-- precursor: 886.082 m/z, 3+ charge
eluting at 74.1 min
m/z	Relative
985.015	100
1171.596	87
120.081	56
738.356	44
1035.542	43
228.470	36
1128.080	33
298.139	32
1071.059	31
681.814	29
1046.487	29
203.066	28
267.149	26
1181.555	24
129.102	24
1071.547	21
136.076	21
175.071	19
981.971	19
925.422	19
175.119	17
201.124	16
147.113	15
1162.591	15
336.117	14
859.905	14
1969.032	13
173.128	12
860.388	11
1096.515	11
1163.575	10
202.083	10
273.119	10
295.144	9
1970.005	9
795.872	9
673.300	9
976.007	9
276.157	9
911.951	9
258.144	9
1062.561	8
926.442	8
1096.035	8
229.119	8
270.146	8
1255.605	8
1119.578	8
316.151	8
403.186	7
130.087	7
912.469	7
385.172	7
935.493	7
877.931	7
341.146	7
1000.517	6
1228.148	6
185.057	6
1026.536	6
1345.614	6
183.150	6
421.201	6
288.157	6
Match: FFGNVELMQDLPPASSSCPSMSRR - 90%
Matched intensity: 29%; From protein: UPF0688 protein C1orf174 (C1orf174, Q8IYL3); Organism: Homo sapiens
Fragment assignments: y1 = 175.12 | y13²⁺ = 681.81 | y14²⁺ = 738.36 | y15²⁺ = 795.87 | y16²⁺ = 859.91 | y17²⁺ = 925.42 | y18²⁺ = 981.97 | y19²⁺ = 1046.49 | y20²⁺ = 1096.04 | y22²⁺ = 1181.56 | b2 = 295.14 | y13-NH3 = 1345.61 | y13-NH3²⁺ = 673.30 | a2 = 267.15 | Imm-F = 120.08

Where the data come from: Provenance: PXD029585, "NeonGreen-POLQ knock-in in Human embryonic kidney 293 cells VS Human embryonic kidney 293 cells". Organism(s): Homo sapiens. Conditions of this sample: strain: HEK-293T; material: nuclear extract; extract: mNeonGreen-Trap immunoprecipitation. The protease here was trypsin. How were the spectra acquired? On Orbitrap Exploris 480, using HCD.